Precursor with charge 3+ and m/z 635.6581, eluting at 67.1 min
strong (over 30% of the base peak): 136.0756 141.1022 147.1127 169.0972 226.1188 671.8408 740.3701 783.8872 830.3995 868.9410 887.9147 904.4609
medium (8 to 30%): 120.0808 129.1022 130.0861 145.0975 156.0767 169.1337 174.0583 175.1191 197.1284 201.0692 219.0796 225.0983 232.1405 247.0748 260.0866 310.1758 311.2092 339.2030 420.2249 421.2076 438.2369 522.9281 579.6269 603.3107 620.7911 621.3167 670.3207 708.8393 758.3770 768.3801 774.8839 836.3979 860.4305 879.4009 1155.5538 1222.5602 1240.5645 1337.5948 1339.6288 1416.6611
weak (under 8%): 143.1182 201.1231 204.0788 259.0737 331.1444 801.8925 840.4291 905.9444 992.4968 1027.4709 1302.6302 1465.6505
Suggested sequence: PAGISHTFSFTERLEGR (99%)
Mods: none | Theoretical neutral mass: 1903.9541 Da | Precursor error: -0.8 ppm | Matched intensity: 45% | From protein: Fucose binding lectin (B5AXH0) | Stretches of unproven order: F8-E15
Peaks accounted for: y13 2+ = 783.89, b3 = 226.12, y16 2+ = 904.46, y15 2+ = 868.94, a2 = 141.10, y12 2+ = 740.37, y11 2+ = 671.84, b2 = 169.10, a4 = 311.21, y2 = 232.14, y16 3+ = 603.31, y15 3+ = 579.63, y10 2+ = 621.32, immonium F = 120.08, y13-H2O 2+ = 774.88, y1 = 175.12, y15-NH3 2+ = 860.43, b4 = 339.20, y14 2+ = 840.43

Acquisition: Source species: Dicentrarchus labrax. Sample details: material: blood serum. The digestion used trypsin. The instrument in this experiment was Orbitrap Exploris 480.